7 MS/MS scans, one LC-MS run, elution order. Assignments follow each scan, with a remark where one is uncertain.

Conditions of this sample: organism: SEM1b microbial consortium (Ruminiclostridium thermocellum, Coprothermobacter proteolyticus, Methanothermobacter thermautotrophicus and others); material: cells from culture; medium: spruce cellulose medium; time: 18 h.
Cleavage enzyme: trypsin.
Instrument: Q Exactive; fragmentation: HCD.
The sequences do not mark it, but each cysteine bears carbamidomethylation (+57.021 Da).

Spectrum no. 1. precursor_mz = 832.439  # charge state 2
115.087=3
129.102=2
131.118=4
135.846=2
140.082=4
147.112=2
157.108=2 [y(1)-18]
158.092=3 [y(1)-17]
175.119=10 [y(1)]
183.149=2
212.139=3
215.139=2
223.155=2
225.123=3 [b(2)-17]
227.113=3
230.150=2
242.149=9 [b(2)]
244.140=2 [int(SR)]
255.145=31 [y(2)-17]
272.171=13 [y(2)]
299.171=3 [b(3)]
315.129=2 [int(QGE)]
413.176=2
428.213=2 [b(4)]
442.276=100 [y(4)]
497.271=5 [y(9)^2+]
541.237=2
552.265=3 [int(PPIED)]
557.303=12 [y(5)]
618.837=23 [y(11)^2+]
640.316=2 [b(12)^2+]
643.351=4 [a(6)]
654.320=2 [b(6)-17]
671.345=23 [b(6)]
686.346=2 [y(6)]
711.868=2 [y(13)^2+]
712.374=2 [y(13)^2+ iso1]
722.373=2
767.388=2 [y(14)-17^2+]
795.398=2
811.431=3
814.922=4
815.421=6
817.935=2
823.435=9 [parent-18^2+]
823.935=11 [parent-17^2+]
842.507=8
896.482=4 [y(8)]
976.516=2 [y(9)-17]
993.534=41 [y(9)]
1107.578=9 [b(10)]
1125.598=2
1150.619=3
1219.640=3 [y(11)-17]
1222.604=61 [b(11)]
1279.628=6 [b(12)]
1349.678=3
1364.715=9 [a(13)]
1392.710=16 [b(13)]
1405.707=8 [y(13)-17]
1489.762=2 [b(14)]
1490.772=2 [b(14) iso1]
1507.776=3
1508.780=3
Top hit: IQGESRPPIEDGLPR, high, 99%
Mods: none
Formula: C71H118N22O24
Protein's organism: Acetivibrio thermocellus
Specificity: one end was not made by the enzyme

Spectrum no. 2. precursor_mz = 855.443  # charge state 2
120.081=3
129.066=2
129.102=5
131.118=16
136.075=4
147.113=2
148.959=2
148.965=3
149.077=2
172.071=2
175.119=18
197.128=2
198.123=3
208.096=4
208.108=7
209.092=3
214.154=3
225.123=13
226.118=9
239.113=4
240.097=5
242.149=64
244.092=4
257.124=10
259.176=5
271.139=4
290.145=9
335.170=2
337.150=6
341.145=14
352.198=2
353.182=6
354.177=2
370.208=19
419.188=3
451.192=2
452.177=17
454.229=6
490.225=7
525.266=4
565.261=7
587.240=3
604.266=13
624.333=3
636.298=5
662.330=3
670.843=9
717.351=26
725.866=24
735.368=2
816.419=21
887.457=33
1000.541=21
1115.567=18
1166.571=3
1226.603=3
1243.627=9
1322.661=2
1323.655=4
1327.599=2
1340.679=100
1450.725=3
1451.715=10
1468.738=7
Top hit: unassigned

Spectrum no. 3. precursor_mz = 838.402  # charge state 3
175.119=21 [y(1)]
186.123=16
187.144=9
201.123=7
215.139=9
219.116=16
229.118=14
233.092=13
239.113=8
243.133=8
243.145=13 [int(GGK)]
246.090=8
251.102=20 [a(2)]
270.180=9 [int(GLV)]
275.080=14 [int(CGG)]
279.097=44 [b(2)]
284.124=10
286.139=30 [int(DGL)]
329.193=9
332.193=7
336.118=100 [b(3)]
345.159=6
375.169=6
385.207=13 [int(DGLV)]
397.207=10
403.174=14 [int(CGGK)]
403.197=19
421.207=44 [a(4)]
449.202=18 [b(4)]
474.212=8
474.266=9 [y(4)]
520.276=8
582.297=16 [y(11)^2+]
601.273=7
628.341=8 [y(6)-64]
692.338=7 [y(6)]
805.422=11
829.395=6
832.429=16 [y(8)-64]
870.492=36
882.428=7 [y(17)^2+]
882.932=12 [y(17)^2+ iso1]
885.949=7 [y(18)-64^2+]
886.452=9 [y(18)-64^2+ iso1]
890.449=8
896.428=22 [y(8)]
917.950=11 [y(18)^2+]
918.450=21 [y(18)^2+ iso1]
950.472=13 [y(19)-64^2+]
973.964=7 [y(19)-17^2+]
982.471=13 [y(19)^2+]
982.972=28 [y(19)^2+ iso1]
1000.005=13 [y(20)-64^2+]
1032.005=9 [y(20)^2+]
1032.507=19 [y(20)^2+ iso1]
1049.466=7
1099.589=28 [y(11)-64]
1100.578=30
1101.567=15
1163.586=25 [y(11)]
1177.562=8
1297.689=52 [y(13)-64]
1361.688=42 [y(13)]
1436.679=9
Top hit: YDGLVEACGGKPTPGIGFAM[+15.9949]GLER selected as M+2, high, 99%
Mods: oxidation on M20
Formula: C109H171N29O35S2
Protein's organism: Acetivibrio thermocellus

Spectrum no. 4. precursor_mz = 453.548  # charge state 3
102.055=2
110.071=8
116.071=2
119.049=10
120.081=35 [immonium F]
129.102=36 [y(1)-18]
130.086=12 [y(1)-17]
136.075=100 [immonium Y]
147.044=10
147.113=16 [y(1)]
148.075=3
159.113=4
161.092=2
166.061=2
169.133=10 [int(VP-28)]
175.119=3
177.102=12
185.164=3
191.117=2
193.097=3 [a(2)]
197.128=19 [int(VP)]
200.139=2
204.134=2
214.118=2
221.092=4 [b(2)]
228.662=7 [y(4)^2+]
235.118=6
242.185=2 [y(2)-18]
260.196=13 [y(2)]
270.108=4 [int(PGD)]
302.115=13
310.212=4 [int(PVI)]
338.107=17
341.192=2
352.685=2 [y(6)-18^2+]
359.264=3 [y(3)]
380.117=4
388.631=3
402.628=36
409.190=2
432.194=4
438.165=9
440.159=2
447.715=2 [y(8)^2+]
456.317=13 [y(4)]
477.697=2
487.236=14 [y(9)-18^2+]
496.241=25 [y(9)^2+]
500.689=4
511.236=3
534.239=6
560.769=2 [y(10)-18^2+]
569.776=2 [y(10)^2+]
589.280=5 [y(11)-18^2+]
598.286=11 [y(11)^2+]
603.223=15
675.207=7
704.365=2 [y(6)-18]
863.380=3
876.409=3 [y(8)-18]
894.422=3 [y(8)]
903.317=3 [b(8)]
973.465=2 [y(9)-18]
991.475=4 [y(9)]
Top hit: YGFPGDEVPVIK with a calcium ion in place of two protons (+37.947 Da) (unlocalised), fairly high, 90%
Protein's organism: Coprothermobacter proteolyticus

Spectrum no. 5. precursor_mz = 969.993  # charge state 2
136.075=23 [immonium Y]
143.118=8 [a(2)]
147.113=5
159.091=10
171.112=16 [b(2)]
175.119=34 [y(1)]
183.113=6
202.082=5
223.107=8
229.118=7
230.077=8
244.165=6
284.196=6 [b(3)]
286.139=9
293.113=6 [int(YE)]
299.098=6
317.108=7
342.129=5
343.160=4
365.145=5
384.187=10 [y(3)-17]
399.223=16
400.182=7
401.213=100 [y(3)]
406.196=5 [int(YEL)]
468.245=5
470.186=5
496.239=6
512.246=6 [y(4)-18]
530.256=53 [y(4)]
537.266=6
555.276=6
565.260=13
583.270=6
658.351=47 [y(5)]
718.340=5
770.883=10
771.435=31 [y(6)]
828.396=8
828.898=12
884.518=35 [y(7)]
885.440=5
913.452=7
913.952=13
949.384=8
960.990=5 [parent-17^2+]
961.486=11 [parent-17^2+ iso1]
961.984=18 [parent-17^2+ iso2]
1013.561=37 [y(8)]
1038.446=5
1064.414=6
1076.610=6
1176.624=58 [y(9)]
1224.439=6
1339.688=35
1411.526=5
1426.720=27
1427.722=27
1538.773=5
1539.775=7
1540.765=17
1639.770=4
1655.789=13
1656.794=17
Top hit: LGLEDSFYELLKEPER selected as M+1, fairly high, 95%; or LGLDESFYELLKEPER selected as M+1, very low, 5%
Mods: none
Formula: C88H136N20O29
Protein's organism: Tepidanaerobacter acetatoxydans

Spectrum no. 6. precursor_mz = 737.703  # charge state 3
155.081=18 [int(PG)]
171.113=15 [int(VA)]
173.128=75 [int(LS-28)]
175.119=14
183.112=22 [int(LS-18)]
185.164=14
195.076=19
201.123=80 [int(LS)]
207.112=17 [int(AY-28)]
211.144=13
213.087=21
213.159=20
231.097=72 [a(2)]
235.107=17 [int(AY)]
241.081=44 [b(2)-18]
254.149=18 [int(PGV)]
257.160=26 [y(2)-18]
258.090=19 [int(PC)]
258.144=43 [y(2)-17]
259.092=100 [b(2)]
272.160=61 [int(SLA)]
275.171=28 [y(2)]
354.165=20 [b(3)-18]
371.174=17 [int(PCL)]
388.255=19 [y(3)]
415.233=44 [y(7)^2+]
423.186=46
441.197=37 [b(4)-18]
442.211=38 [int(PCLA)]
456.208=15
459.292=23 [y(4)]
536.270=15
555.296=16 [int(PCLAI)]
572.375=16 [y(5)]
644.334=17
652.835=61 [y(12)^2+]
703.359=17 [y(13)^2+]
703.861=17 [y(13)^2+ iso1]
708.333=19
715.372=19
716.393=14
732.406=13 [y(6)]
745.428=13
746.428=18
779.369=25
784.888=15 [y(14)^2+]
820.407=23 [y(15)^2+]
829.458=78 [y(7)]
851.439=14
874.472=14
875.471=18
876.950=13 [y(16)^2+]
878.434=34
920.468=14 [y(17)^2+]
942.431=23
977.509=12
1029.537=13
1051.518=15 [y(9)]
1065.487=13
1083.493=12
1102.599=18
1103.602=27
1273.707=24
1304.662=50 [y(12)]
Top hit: EELSLAYTPGVAEPCLAIQK, carrying a sodium ion in place of a proton (+21.982 Da) at an undetermined site, fairly high, 90%
Protein's organism: Acetivibrio thermocellus

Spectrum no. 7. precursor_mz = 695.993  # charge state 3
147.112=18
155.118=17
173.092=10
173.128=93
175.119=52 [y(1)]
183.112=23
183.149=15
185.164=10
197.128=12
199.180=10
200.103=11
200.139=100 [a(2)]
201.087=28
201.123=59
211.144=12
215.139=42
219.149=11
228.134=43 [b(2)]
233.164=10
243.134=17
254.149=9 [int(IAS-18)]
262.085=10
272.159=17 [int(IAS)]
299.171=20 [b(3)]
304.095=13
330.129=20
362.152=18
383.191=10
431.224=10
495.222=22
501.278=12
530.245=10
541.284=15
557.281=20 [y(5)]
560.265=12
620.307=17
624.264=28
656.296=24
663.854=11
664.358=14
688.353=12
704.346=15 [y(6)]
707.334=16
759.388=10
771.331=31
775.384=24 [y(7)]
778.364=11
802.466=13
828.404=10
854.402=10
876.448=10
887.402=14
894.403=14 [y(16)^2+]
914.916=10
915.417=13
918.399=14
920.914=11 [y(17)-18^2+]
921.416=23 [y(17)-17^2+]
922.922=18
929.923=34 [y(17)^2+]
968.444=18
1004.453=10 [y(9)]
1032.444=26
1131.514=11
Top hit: NIASLGEIFVNDAFSASHR, carrying a calcium ion in place of two protons (+37.947 Da) at an undetermined site, low, 40%